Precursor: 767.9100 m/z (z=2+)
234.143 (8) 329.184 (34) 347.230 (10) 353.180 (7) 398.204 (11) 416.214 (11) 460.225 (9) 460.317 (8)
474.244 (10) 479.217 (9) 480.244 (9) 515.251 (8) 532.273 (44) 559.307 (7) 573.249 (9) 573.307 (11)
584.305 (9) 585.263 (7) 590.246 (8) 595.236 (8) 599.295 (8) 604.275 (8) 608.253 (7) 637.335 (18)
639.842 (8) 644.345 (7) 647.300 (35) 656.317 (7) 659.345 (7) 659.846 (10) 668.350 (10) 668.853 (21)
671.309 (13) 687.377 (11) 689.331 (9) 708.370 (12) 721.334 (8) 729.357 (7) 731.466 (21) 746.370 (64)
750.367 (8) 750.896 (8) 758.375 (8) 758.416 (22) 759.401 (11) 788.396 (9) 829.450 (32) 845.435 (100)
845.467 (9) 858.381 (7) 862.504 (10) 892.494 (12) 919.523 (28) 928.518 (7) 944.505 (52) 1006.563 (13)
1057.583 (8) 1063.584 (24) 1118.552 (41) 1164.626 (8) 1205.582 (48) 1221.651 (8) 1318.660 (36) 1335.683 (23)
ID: ISAGADQALATLTM[+15.9949]R
How sure: 90%
Next best: none in contention
Chemical formula: C63H111N19O23S | Intensity explained: 12% | Bonds covered: 5 of 14 | Protein's organism: Homo sapiens | Neutral mass: 1533.805 Da | Residues the ladder does not order: I1-G4, A5-D6, A8-L9, T11-R15
Annotated peaks:
234.143 (8) [n/a] 329.184 (34) [b4] 347.230 (10) [n/a] 353.180 (7) [n/a] 398.204 (11) [n/a] 416.214 (11) [n/a] 460.225 (9) [n/a] 460.317 (8) [n/a]
474.244 (10) [n/a] 479.217 (9) [n/a] 480.244 (9) [n/a] 515.251 (8) [b6] 532.273 (44) [n/a] 559.307 (7) [n/a] 573.249 (9) [n/a] 573.307 (11) [n/a]
584.305 (9) [n/a] 585.263 (7) [n/a] 590.246 (8) [n/a] 595.236 (8) [n/a] 599.295 (8) [n/a] 604.275 (8) [n/a] 608.253 (7) [n/a] 637.335 (18) [y5]
639.842 (8) [n/a] 644.345 (7) [n/a] 647.300 (35) [n/a] 656.317 (7) [n/a] 659.345 (7) [n/a] 659.846 (10) [n/a] 668.350 (10) [n/a] 668.853 (21) [n/a]
671.309 (13) [n/a] 687.377 (11) [n/a] 689.331 (9) [n/a] 708.370 (12) [y6] 721.334 (8) [n/a] 729.357 (7) [n/a] 731.466 (21) [n/a] 746.370 (64) [n/a]
750.367 (8) [n/a] 750.896 (8) [n/a] 758.375 (8) [n/a] 758.416 (22) [n/a] 759.401 (11) [n/a] 788.396 (9) [n/a] 829.450 (32) [n/a] 845.435 (100) [n/a]
845.467 (9) [n/a] 858.381 (7) [n/a] 862.504 (10) [n/a] 892.494 (12) [y8] 919.523 (28) [n/a] 928.518 (7) [n/a] 944.505 (52) [n/a] 1006.563 (13) [n/a]
1057.583 (8) [n/a] 1063.584 (24) [n/a] 1118.552 (41) [y10-NH3] 1164.626 (8) [n/a] 1205.582 (48) [n/a] 1221.651 (8) [n/a] 1318.660 (36) [n/a] 1335.683 (23) [n/a]
Another precursor seems to contribute: SQLSC[+71.0371]VVVDDIER [z=2] - b4 416.214, y4 532.273, y5 647.300, b6 689.331, y6 746.370, b7 788.396, y7 845.435, y8 944.505, y10 1205.582

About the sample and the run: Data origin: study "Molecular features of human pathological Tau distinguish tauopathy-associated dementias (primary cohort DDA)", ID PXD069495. In terms of species, the sample is from Homo sapiens. Sample details: material: cerebral cortex; clinical group: chronic traumatic encephalopathy; extract: sarkosyl-insoluble fraction. Protease for the digest: trypsin. What were the spectra measured on? timsTOF Pro.